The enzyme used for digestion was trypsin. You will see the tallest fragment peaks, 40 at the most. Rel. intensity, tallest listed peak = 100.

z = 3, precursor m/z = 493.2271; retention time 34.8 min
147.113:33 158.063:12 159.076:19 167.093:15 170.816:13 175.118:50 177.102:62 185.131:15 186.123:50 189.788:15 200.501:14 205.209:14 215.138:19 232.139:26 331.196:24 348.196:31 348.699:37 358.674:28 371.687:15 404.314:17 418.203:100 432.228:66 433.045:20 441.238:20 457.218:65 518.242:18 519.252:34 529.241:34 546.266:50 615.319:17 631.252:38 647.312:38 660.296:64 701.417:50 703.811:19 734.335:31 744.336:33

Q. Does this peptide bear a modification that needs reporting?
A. No, none to report.

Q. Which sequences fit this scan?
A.
* ASDGHYISTQGEGR [0.99]

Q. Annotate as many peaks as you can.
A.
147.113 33 ?
158.063 12 ?
159.076 19 b2
167.093 15 ?
170.816 13 ?
175.118 50 y1
177.102 62 ?
185.131 15 ?
186.123 50 ?
189.788 15 ?
200.501 14 ?
205.209 14 ?
215.138 19 ?
232.139 26 y2
331.196 24 ?
348.196 31 ?
348.699 37 ?
358.674 28 y7-H2O²⁺
371.687 15 ?
404.314 17 ?
418.203 100 y4
432.228 66 ?
433.045 20 ?
441.238 20 ?
457.218 65 ?
518.242 18 ?
519.252 34 ?
529.241 34 y5-NH3
546.266 50 y5
615.319 17 ?
631.252 38 b6
647.312 38 y6
660.296 64 y12²⁺
701.417 50 ?
703.811 19 y13²⁺
734.335 31 y7
744.336 33 b7